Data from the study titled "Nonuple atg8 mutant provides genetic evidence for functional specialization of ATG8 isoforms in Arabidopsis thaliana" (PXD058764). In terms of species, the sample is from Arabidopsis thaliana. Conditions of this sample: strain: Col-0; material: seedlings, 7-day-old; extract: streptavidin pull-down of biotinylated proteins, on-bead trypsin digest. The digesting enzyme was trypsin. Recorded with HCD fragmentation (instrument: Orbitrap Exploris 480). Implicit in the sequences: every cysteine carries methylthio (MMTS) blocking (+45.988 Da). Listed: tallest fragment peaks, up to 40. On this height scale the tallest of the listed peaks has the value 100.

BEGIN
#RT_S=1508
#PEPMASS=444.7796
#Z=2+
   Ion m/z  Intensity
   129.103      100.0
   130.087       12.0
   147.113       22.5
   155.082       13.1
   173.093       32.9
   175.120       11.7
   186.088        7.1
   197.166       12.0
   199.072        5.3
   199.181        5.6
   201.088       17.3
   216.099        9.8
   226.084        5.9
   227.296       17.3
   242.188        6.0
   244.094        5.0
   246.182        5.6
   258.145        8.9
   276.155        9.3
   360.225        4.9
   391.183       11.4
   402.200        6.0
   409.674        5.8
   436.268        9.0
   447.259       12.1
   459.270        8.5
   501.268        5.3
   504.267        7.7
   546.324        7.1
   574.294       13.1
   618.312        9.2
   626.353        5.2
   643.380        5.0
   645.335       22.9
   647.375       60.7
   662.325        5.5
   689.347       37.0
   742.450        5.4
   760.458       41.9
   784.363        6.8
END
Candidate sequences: {"KLTVSNVK": "confident, 99%"}
Chemical formula: C39H73N11O12; Theoretical neutral mass: 887.5440 Da; Precursor error: +0.7 ppm; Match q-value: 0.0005
Fragment ions: [(129.103, "y1-H2O"), (647.375, "y6"), (760.458, "y7"), (147.113, "y1"), (447.259, "y4"), (130.087, "y1-NH3"), (436.268, "precursor-NH3^2"), (546.324, "y5"), (402.200, "internal TVSN"), (242.188, "b2"), (246.182, "y2"), (742.450, "b7"), (626.353, "b6-NH3"), (643.380, "b6"), (360.225, "y3")]